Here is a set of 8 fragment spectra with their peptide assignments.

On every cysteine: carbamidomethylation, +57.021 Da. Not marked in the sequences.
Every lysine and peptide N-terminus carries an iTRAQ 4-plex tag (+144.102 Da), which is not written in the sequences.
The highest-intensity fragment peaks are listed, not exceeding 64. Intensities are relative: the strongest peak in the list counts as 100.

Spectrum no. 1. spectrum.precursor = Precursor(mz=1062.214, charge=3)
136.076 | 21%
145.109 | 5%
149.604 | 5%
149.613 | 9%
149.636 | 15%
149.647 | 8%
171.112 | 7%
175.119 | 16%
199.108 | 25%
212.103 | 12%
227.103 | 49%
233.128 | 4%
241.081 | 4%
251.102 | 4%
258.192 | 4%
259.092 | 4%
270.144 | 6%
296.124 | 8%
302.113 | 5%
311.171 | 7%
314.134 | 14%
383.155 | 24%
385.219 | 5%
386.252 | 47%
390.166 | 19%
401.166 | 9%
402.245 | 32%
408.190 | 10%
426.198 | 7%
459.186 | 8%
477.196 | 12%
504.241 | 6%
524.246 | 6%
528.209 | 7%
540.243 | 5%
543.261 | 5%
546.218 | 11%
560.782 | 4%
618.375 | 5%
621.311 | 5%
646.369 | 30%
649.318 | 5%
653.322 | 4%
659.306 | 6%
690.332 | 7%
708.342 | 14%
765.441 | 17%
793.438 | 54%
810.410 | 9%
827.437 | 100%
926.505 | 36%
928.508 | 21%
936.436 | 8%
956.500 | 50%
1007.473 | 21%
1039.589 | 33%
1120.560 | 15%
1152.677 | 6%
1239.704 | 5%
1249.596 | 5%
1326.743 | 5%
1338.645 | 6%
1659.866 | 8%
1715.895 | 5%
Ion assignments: y1 at 175.12 | y3 at 402.25 | y7 at 827.44 | y8 at 926.51 | y9 at 1039.59 | y10 at 1152.68 | y11 at 1239.70 | y12 at 1326.74 | y15 at 1715.90 | b1 at 258.19 | b2 at 386.25 | b4 at 646.37 | b5 at 793.44 | b6 at 956.50 | y3-17 at 385.22 | y7-17 at 810.41 | b10-18 at 1338.65 | a4 at 618.38 | a5 at 765.44 | a6 at 928.51 | internal PT-28 at 171.11 | internal PT at 199.11 | internal PN at 212.10 | internal PE at 227.10 | internal YS at 251.10 | internal PTD-18 at 296.12 | internal VPN at 311.17 | internal PTD at 314.13 | internal PEY at 390.17 | internal PTDS at 401.17 | internal PYF at 408.19 | internal PNVD at 426.20 | internal YPTD at 477.20 | internal PNVDN at 540.24 | internal PNVDNI at 653.32 | imm. Y at 136.08 | cleaved tag at 145.11
Candidate: IQPYFYPTDSIPEYSSILVPNVDNIR (confidence 0.99)
Mods: only the fixed ones
Bonds covered: 14 of 25
Neutral mass: 3183.620 Da

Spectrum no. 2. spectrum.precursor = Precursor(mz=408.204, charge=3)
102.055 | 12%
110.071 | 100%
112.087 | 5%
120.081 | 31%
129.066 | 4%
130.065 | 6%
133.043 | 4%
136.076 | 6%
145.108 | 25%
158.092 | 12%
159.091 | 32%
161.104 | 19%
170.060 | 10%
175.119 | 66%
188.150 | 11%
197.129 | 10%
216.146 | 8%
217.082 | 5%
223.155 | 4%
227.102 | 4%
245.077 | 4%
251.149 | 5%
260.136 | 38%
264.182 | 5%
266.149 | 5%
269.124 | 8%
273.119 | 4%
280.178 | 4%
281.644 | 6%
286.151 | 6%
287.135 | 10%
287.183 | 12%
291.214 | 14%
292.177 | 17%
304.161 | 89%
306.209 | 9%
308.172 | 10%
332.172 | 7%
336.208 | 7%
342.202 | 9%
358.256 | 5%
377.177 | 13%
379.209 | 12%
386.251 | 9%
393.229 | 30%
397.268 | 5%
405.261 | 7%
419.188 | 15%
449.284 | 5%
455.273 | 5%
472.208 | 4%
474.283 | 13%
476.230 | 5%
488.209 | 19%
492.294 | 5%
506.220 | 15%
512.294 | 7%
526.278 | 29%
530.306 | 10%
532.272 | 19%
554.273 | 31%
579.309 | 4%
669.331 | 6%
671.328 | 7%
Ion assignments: y1 at 175.12 | y2 at 304.16 | y3 at 419.19 | y4 at 532.27 | y5 at 669.33 | b1 at 260.14 | b3 at 554.27 | y1-17 at 158.09 | y2-18 at 286.15 | y2-17 at 287.14 | a2 at 379.21 | a3 at 526.28 | internal DE-28 at 217.08 | internal HL-28 at 223.16 | internal DE at 245.08 | internal HL at 251.15 | imm. E at 102.06 | imm. H at 110.07 | imm. R-17 at 112.09 | imm. F at 120.08 | cleaved tag at 145.11
Candidate: DFFHLDER (confidence 0.99)
Mods: only the fixed ones
Bonds covered: 6 of 7
Neutral mass: 1221.590 Da

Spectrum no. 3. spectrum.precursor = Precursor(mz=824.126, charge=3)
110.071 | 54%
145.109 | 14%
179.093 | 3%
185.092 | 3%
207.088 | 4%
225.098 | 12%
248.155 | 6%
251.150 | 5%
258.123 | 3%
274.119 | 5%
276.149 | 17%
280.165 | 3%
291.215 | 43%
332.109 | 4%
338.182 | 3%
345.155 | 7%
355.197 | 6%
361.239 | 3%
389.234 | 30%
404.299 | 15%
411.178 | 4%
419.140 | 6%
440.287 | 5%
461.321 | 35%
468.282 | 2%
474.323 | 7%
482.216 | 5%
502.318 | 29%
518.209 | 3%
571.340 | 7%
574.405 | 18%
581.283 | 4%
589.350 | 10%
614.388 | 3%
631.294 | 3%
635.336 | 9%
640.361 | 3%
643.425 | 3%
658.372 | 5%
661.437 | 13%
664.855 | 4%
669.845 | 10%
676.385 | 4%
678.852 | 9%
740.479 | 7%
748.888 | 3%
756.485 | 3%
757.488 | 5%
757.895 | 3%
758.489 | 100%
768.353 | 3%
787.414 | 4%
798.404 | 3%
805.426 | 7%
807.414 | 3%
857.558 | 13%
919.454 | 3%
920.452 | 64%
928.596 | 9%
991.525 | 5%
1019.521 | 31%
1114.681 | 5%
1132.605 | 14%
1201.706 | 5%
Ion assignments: y1 at 291.22 | y2 at 404.30 | y3 at 461.32 | y4 at 574.41 | y5 at 661.44 | y6 at 758.49 | y7 at 857.56 | y8 at 928.60 | y9 at 1114.68 | y10 at 1201.71 | b1 at 276.15 | b2 at 389.23 | b3 at 502.32 | b4 at 589.35 | b5 at 676.39 | b6 at 805.43 | b7 at 920.45 | b8 at 1019.52 | b9 at 1132.61 | b10^2+ at 635.34 | b11^2+ at 678.85 | b13^2+ at 807.41 | y5-18 at 643.43 | y6-18 at 740.48 | b4-18 at 571.34 | b5-18 at 658.37 | b6-18 at 787.41 | b11-18^2+ at 669.85 | b13-18^2+ at 798.40 | a1 at 248.16 | a2 at 361.24 | a3 at 474.32 | a8 at 991.53 | internal PS at 185.09 | internal HS-18 at 207.09 | internal HS at 225.10 | internal LH at 251.15 | internal WA at 258.12 | internal SW at 274.12 | internal SED at 332.11 | internal LHS at 338.18 | internal SWA at 345.16 | internal AVPS at 355.20 | internal HSW at 411.18 | internal SSED at 419.14 | internal PSLGL at 468.28 | internal HSWA at 482.22 | imm. H at 110.07 | cleaved tag at 145.11
Candidate: MLISSEDVLHSWAVPSLGLK (confidence 0.99)
Mods: only the fixed ones
Bonds covered: 19 of 19
Neutral mass: 2469.356 Da

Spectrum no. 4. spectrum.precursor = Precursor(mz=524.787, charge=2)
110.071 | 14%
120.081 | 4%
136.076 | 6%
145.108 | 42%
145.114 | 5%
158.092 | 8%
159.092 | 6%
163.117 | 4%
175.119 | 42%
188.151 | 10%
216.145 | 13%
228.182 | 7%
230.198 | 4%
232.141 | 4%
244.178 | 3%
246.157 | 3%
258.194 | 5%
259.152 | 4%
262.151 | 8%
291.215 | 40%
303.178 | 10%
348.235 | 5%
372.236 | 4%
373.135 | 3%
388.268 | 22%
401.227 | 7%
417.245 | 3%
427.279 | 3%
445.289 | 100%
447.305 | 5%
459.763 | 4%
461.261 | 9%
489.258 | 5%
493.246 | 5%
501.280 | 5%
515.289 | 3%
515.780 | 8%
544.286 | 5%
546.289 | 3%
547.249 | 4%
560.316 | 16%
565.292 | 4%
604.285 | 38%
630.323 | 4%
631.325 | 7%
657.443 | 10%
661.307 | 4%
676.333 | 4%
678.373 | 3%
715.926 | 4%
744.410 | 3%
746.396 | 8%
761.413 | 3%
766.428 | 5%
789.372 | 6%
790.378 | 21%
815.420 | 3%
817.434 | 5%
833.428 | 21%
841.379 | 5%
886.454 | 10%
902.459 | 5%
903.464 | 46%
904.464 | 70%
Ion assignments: y1 at 291.22 | y2 at 388.27 | y3 at 445.29 | y4 at 560.32 | y5 at 746.40 | y6 at 833.43 | b1 at 216.15 | b2 at 303.18 | b3 at 489.26 | b4 at 604.29 | b5 at 661.31 | y3-18 at 427.28 | y6-18 at 815.42 | a1 at 188.15 | a3 at 461.26 | prec-18^2+ at 515.78 | imm. W at 159.09 | cleaved tag at 145.11
Candidate: ASWDGPK (confidence 0.99)
Mods: only the fixed ones
Bonds covered: 6 of 6
Neutral mass: 1047.559 Da

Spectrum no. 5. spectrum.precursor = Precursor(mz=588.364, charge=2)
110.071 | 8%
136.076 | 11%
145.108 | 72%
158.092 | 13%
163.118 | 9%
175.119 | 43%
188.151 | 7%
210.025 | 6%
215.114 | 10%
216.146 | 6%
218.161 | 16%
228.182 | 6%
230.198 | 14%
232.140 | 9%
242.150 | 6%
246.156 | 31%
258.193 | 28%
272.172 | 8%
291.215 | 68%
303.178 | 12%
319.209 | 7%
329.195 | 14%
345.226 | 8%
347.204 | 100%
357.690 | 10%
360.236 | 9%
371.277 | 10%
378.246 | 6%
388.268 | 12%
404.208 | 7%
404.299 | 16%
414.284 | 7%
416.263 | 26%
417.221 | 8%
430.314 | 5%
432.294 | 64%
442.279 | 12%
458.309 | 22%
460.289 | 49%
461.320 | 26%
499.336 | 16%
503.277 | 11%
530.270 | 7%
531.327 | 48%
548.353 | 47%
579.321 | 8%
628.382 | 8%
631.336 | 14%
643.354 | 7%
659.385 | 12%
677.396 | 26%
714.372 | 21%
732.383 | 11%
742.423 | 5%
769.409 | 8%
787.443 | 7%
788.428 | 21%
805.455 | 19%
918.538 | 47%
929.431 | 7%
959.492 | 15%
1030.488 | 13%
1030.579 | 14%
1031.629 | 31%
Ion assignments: y1 at 291.22 | y2 at 404.30 | y3 at 461.32 | y4 at 548.35 | y5 at 677.40 | y6 at 805.46 | y7 at 918.54 | b1 at 258.19 | b2 at 371.28 | b3 at 499.34 | b4 at 628.38 | y4-17 at 531.33 | y5-18 at 659.39 | y6-18 at 787.44 | y6-17 at 788.43 | a1 at 230.20 | cleaved tag at 145.11
Candidate: LIQESGLK (confidence 0.85); alternatively ILQESGLK (confidence 0.15)
Mods: only the fixed ones
Bonds covered: 7 of 7
Neutral mass: 1174.713 Da

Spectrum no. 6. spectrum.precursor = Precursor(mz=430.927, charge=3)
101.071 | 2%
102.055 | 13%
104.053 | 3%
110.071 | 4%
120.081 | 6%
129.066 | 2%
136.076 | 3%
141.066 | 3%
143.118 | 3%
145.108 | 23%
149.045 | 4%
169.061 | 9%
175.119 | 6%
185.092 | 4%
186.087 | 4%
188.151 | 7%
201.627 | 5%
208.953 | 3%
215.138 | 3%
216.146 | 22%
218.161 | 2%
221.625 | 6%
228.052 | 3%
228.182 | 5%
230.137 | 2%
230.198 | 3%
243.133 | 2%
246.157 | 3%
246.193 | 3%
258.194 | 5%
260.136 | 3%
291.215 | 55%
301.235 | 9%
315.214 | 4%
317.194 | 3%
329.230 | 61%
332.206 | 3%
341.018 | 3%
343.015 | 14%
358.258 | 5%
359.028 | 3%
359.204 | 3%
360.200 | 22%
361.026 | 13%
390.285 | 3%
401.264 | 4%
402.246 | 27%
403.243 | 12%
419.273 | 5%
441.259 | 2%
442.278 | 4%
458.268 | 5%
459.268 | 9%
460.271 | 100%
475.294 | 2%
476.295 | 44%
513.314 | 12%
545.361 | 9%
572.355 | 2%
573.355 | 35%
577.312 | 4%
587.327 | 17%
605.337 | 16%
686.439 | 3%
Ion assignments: y1 at 291.22 | y2 at 419.27 | y3 at 476.30 | y4 at 605.34 | b1 at 216.15 | b2 at 329.23 | b3 at 460.27 | b4 at 573.36 | b5 at 686.44 | y2-18 at 401.26 | y2-17 at 402.25 | y2-17^2+ at 201.63 | y3-17 at 459.27 | y3-17^2+ at 230.14 | y4-18 at 587.33 | a1 at 188.15 | a2 at 301.24 | a4 at 545.36 | internal GQ at 186.09 | internal LE-28 at 215.14 | internal LE at 243.13 | imm. Q at 101.07 | imm. E at 102.06 | imm. M at 104.05 | cleaved tag at 145.11
Candidate: AIMLLEGQK (confidence 0.99)
Mods: only the fixed ones
Bonds covered: 8 of 8
Neutral mass: 1289.759 Da

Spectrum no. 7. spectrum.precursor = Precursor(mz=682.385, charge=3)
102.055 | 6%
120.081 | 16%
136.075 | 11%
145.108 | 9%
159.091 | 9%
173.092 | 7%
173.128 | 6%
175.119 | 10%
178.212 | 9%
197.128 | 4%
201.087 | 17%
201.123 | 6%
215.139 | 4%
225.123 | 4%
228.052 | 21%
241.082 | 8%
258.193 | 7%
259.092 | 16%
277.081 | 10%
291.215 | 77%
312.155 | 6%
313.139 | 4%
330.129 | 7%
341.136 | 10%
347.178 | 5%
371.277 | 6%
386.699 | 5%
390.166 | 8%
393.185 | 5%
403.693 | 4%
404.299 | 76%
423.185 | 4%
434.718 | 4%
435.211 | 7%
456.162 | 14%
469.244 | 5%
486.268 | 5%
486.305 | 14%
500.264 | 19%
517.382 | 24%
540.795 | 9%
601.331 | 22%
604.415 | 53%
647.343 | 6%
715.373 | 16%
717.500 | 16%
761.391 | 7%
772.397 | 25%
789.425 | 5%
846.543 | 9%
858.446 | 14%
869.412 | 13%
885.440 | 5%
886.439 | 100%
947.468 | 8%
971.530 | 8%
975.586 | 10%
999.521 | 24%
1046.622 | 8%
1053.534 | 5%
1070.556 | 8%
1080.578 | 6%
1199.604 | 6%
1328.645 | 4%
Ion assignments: y1 at 291.22 | y2 at 404.30 | y3 at 517.38 | y4 at 604.42 | y5 at 717.50 | y6 at 846.54 | y7 at 975.59 | y8 at 1046.62 | b1 at 258.19 | b2 at 371.28 | b3 at 486.31 | b4 at 601.33 | b5 at 715.37 | b6 at 772.40 | b7 at 886.44 | b8 at 999.52 | b9 at 1070.56 | b10 at 1199.60 | b11 at 1328.65 | b7-17 at 869.41 | b9-17 at 1053.53 | a7 at 858.45 | a8 at 971.53 | internal AE-28 at 173.09 | internal LS-28 at 173.13 | internal AE at 201.09 | internal LS at 201.12 | internal EE-18 at 241.08 | internal EE at 259.09 | internal AEE at 330.13 | imm. E at 102.06 | cleaved tag at 145.11
Candidate: LLDDNGNIAEELSILK (confidence 0.99)
Mods: only the fixed ones
Bonds covered: 15 of 15
Neutral mass: 2044.133 Da

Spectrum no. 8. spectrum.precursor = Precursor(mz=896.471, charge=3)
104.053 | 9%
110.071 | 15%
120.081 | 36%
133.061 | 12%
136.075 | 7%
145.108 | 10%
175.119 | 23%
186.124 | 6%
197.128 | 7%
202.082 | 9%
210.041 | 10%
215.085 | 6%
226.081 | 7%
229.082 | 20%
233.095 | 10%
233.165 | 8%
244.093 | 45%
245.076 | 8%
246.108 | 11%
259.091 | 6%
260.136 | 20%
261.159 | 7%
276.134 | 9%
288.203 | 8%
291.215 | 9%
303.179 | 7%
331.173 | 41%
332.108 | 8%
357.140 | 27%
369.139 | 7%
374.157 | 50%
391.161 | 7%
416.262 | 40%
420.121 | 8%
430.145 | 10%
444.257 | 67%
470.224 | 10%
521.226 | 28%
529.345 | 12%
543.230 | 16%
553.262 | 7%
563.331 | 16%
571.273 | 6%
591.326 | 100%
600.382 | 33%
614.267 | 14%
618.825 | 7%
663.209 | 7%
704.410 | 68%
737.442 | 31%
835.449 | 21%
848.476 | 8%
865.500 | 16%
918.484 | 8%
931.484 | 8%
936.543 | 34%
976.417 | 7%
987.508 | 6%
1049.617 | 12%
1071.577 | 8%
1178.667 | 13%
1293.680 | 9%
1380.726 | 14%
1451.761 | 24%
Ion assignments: y1 at 175.12 | y2 at 288.20 | y3 at 416.26 | y4 at 529.35 | y5 at 600.38 | y6 at 737.44 | y7 at 865.50 | y8 at 936.54 | y9 at 1049.62 | y10 at 1178.67 | y11 at 1293.68 | y12 at 1380.73 | y13 at 1451.76 | b1 at 260.14 | b2 at 331.17 | b3 at 444.26 | b4 at 591.33 | b5 at 704.41 | b6 at 835.45 | y7-17 at 848.48 | b7-18 at 918.48 | a2 at 303.18 | a4 at 563.33 | internal SN at 202.08 | internal MT-18 at 215.09 | internal MT at 233.10 | internal IF-28 at 233.17 | internal DE at 245.08 | internal IF at 261.16 | internal SDE at 332.11 | imm. M at 104.05 | imm. H at 110.07 | imm. F at 120.08 | cleaved tag at 145.11
Candidate: DAIFIMTSNVASDEIAQHALQLR (confidence 0.99)
Mods: only the fixed ones
Bonds covered: 19 of 22
Neutral mass: 2686.391 Da

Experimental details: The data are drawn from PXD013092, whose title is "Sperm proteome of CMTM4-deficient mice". Species of origin: Mus musculus. The sample: material: sperm; itraq mix: Cmtm4 knockout and wild type. Protein cleavage by trypsin. For these measurements the instrument was Q Exactive.